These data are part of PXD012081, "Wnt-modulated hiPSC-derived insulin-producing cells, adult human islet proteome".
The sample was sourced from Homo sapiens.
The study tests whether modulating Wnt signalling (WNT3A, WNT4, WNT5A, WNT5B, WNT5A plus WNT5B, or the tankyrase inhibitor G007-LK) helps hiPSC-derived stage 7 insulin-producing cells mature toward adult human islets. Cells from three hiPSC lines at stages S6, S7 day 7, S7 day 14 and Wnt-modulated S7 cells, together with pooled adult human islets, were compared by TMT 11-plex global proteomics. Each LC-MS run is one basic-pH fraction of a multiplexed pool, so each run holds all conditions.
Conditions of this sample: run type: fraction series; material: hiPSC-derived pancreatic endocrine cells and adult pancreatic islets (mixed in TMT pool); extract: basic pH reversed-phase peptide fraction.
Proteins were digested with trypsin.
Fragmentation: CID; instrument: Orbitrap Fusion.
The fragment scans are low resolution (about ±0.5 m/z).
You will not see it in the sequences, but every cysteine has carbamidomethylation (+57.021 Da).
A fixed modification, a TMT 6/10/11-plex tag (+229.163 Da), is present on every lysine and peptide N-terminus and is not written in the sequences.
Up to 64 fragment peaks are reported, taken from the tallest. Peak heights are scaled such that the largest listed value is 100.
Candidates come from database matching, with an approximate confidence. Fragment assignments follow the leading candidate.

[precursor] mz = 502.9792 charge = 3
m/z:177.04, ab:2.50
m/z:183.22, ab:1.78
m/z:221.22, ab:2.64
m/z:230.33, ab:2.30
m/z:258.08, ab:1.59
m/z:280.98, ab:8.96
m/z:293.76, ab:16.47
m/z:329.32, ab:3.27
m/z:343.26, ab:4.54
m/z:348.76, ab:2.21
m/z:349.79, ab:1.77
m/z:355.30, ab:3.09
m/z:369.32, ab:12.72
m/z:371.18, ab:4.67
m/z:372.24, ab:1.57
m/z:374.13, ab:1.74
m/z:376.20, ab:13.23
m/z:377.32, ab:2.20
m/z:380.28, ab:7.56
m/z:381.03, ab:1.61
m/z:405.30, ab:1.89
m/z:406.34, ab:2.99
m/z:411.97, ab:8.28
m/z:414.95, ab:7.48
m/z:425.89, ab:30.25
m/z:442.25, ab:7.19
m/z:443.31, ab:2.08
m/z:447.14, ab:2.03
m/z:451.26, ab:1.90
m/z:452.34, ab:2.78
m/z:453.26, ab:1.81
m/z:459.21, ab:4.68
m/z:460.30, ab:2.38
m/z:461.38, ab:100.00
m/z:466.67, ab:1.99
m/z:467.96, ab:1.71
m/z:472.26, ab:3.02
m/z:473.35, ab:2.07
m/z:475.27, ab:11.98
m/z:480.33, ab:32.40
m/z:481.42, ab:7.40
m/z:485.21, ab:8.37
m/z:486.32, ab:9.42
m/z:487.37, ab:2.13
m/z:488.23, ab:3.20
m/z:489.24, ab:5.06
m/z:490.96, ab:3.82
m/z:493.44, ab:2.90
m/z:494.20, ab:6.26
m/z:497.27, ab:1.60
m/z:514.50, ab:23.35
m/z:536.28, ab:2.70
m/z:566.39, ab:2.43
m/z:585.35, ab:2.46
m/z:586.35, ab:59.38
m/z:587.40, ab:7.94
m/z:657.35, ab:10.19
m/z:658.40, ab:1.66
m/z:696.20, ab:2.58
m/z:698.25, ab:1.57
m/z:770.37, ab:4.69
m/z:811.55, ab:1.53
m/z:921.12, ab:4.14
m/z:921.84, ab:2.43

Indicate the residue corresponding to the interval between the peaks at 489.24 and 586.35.
The observed gap, 97.11, agrees with the residue mass of proline (P), 97.05.

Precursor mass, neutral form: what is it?
1505.916 Da [(m/z − 1.00728) × 3].

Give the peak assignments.
376.20 (y1), 489.24 (y2), 586.35 (y3), 293.76 (y3^2), 657.35 (y4), 329.32 (y4^2), 770.37 (y5), 514.50 (y7^2), 343.26 (b1), 480.33 (b2), 369.32 (b4^2), 425.89 (b5^2), 461.38 (b6^2), 566.39 (b8^2), 472.26 (y2-NH3), 377.32 (y1 M+1), 481.42 (b2 M+1), 587.40 (y3 M+1), 658.40 (y4 M+1)

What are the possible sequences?
LHPCLAPIK [99%]

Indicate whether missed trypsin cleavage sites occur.
No, none.

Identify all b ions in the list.
b1, b2, b4, b5, b6 and b8.

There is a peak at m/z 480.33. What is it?
m/z 480.33 is b2: the first 2 residues (LH), charge 1+.

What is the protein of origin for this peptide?
DNA polymerase subunit gamma-2 (POLG2, Q9UHN1), residues 374 to 382.